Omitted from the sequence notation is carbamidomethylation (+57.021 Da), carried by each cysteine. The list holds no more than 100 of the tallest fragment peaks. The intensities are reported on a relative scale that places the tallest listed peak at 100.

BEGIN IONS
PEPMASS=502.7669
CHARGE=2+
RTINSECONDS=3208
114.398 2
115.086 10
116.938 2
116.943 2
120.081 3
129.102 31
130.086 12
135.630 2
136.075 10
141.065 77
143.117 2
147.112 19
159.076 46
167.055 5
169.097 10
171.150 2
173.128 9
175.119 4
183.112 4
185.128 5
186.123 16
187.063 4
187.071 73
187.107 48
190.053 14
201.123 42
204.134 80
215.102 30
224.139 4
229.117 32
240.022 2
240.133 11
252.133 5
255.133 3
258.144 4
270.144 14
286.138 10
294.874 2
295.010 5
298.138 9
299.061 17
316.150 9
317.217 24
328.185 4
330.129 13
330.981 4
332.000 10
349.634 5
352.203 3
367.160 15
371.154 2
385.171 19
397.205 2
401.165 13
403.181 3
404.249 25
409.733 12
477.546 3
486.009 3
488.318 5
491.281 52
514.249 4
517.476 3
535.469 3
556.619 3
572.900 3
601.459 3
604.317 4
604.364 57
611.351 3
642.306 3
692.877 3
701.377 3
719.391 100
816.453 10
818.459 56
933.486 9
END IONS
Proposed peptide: ADVDLSSIGK, very high, 99%
Mods: none
Chemical formula: C42H73N11O17
Error: +0.7 ppm
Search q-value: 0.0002
Protein: Bm10443 (Bm10443, A0A0J9XY58)
Residues: 110-119
Measured neutral mass: 1003.519 Da
Labelled peaks: {"719.391": "y7+", "204.134": "y2+", "187.071": "b2+", "604.364": "y6+", "818.459": "y8+", "491.281": "y5+", "187.107": "y2-NH3+", "159.076": "a2+", "201.123": "int(LS)", "229.117": "int(DL)", "129.102": "y1-H2O+", "215.102": "int(DV)", "404.249": "y4+", "317.217": "y3+", "147.112": "y1+", "186.123": "y2-H2O+", "401.165": "b4+", "330.129": "int(DVD)", "409.733": "y8++", "130.086": "y1-NH3+", "286.138": "b3+", "933.486": "y9+", "298.138": "int(DLS-H2O)", "316.150": "int(DLS)", "173.128": "int(LS-CO)", "258.144": "a3+", "183.112": "int(LS-H2O)", "328.185": "int(VDL)", "514.249": "b5+", "701.377": "y7-H2O+", "403.181": "int(DLSS)"}

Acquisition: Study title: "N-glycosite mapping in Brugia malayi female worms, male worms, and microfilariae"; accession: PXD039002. The biological material was derived from Brugia malayi. Experimental condition: material: whole worms; time: adult female; treatment: PNGase F deglycosylation in 18O water; extract: total tryptic peptides (no enrichment). The enzyme used for digestion was trypsin. MS instrument: Q Exactive | fragmentation: HCD.